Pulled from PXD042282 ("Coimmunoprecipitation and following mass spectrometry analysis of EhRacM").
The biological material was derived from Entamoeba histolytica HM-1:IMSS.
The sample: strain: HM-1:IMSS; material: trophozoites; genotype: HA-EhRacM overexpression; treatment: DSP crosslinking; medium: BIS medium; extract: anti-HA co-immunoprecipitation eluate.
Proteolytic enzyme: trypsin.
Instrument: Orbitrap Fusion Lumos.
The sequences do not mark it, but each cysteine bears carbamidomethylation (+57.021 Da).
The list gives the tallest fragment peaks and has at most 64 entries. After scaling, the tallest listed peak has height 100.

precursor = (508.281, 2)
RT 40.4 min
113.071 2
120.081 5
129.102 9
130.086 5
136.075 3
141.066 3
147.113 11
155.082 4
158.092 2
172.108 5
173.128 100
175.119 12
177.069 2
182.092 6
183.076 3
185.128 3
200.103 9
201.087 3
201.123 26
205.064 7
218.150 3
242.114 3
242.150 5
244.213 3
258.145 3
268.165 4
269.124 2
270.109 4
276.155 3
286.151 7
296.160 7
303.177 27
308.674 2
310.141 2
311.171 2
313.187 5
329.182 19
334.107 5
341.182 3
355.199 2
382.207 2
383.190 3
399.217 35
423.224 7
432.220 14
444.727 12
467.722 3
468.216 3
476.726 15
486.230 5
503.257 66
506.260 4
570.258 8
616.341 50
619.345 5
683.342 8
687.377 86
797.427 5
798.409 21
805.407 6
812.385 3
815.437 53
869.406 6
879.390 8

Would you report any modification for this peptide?
No reportable modification.

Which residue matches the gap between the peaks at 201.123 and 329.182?
The residue mass of glutamine (Q) is 128.059, which matches the gap of 128.059.

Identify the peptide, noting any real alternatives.
SLQAIAEQR
ID confidence: 99%

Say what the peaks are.
y1-NH3 = 158.092, QA-CO internal = 172.108, a2 = 173.128, y1 = 175.119, AE-H2O internal = 183.076, AI internal = 185.128, QA internal = 200.103, AE internal = 201.087, b2 = 201.123, LQ internal = 242.150, y2-NH3 = 286.151, y2 = 303.177, y5 2+ = 308.674, b3-H2O = 311.171, LQA internal = 313.187, b3 = 329.182, b4-H2O = 382.207, b4-NH3 = 383.190, y7-H2O 2+ = 399.217, y3 = 432.220, y4-NH3 = 486.230, y4 = 503.257, y5 = 616.341, y6 = 687.377, y7-H2O = 797.427, y7-NH3 = 798.409, y7 = 815.437
Further peaks fit a co-eluting peptide: M(ox)GEIM(ox)FEK (2+, m/z 508.73): y1 = 147.113, b2 = 205.064, y2 = 276.155, b3 = 334.107, y3 = 423.224, y4 = 570.258, y5 = 683.342, y6 = 812.385, y7 = 869.406